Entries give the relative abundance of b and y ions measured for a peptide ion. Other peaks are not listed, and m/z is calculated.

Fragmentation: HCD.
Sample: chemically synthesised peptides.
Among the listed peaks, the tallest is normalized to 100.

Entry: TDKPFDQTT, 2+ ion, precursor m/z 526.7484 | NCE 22
120.066 62 y1
217.082 35 b2
221.113 67 y2
345.177 20 b3
349.172 9 y3
352.666 2 b6++
416.695 34 b7++
464.199 6 y4
467.219 93 b8++
476.225 3 y8++
589.298 18 b5
611.267 2 y5
704.325 29 b6
708.320 43 y6
832.384 100 b7
836.415 40 y7
933.431 69 b8
951.442 7 y8

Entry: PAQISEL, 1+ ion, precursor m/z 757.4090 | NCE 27
169.097 3 b2
261.145 2 y2
297.156 100 b3
348.177 1 y3
410.240 80 b4
461.261 4 y4
497.272 42 b5
589.319 15 y5
626.314 62 b6
660.356 3 y6

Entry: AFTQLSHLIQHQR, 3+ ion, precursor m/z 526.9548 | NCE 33
175.119 10 y1
219.113 30 b2
220.622 2 y3++
303.178 10 y2
320.160 6 b3
341.193 3 y5++
397.735 5 y6++
440.236 20 y3
466.265 22 y7++
509.781 31 y8++
561.303 1 b5
566.323 43 y9++
568.295 32 y4
630.352 18 y10++
680.876 100 y11++
681.379 92 y5
754.410 8 y12++
794.463 18 y6
898.478 1 b8
931.522 8 y7
1018.554 10 y8
1131.638 5 y9

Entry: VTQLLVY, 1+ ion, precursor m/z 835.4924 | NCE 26
201.123 3 b2
281.150 4 y2
329.182 37 b3
394.234 2 y3
442.266 72 b4
507.318 3 y4
555.350 100 b5
635.376 2 y5
654.419 51 b6

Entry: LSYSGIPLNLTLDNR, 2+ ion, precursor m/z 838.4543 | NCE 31
201.123 2 b2
289.162 7 y2
404.189 2 y3
508.240 6 b5
517.273 2 y4
528.296 5 y9++
618.321 4 y5
621.324 3 b6
731.405 3 y6
845.448 4 y7
958.532 2 y8
1055.584 100 y9
1168.668 3 y10
1225.690 6 y11
1312.722 5 y12

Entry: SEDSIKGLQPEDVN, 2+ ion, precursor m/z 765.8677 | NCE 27
133.061 24 y1
217.082 14 b2
232.129 16 y2
332.109 8 b3
347.156 6 y3
419.141 9 b4
476.199 1 y4
479.746 3 b9++
528.272 2 b10++
532.225 9 b5
573.251 100 y5
592.793 3 b11++
650.307 23 b12++
660.320 3 b6
699.841 5 b13++
701.310 6 y6
717.341 4 b7
830.425 19 b8
871.416 2 y8
958.484 87 b9
999.511 7 y9
1112.595 1 y10
1184.579 7 b11
1199.627 1 y11
1299.606 20 b12
1314.654 2 y12
1398.675 4 b13

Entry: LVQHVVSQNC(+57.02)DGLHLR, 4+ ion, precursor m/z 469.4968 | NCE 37
175.119 46 y1
213.135 29 y3++
213.160 15 b2
239.642 3 b4++
269.677 4 y4++
288.203 49 y2
289.176 2 b5++
298.187 20 y5++
341.218 8 b3
355.701 4 y6++
425.262 78 y3
435.716 10 y7++
446.256 12 b8++
478.277 28 b4
492.738 4 y8++
512.256 1 y13+++
538.346 18 y4
577.346 25 b5
595.367 100 y5
600.283 6 y10++
649.817 2 y11++
676.414 7 b6
710.394 61 y6
763.446 1 b7
870.425 31 y7
984.468 23 y8
1112.527 2 y9
1199.559 6 y10
1298.627 3 y11

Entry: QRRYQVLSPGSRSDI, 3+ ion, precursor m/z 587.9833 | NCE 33
221.138 18 b3++
247.129 9 y2
302.669 18 b4++
366.188 55 y7++
366.699 27 b5++
409.704 18 y8++
416.233 9 b6++
472.775 18 b7++
516.291 55 b8++
593.328 36 b10++
634.315 18 y6
636.844 18 b11++
731.368 100 y7
739.392 9 y13++
818.400 82 y8
931.484 27 y9

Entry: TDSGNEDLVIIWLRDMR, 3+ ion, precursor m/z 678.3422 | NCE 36
175.119 12 y1
217.082 28 b2
304.114 1 b3
306.159 100 y2
421.186 2 y3
438.729 2 y6++
495.271 4 y7++
551.813 10 y8++
601.347 10 y9++
657.889 26 y10++
715.403 16 y11++
779.924 15 y12++
836.946 8 y13++
865.456 18 y14++
876.451 4 y6
908.972 33 y15++
966.486 6 y16++
989.535 5 y7
1102.619 2 y8

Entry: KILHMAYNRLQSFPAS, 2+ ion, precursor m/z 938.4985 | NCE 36
177.087 3 y2
242.186 8 b2
274.140 100 y3
355.270 17 b3
421.208 14 y4
492.329 33 b4
564.311 9 b9++
620.853 4 b10++
623.370 15 b5
636.299 4 y6
684.882 10 b11++
694.407 6 b6
728.398 11 b12++
749.383 2 y7
761.367 11 y13++
801.932 20 b13++
850.459 6 b14++
857.470 3 b7
885.977 7 b15++
905.484 6 y8
971.513 2 b8
1019.527 8 y9
1127.614 6 b9
1182.590 17 y10
1240.698 2 b10
1253.627 40 y11
1368.757 3 b11
1384.668 32 y12
1521.727 8 y13

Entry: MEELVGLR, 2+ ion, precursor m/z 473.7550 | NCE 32
175.119 13 y1
222.650 1 y4++
261.090 40 b2
288.203 3 y2
345.224 37 y3
390.133 20 b3
444.293 40 y4
503.217 3 b4
557.377 42 y5
686.420 100 y6
815.462 57 y7